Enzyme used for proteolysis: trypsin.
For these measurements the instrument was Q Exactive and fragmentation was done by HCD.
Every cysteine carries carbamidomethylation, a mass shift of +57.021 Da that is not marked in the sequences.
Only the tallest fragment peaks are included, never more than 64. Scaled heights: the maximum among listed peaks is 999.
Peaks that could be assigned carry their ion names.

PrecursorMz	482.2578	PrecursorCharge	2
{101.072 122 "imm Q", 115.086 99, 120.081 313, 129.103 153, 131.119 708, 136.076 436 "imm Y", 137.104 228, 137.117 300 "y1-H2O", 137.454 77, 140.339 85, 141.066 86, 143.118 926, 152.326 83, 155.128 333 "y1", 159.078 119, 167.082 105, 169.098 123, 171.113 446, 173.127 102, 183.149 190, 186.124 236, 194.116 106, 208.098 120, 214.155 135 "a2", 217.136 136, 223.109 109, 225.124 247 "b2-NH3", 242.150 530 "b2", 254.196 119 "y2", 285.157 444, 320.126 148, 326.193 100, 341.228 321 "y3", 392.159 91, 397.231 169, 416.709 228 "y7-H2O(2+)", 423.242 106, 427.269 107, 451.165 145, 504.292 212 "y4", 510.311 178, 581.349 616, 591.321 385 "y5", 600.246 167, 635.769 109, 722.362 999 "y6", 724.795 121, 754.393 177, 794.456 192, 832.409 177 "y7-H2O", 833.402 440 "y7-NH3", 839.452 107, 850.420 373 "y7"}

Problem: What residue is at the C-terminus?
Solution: Lysine (K)

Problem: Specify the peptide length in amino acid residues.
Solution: It has 8 residues.

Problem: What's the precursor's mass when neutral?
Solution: Using (m/z − 1.00728) × 2, the mass is 962.501 Da.

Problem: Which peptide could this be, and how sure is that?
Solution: IQMSYSVK(+8) - very strong, 99%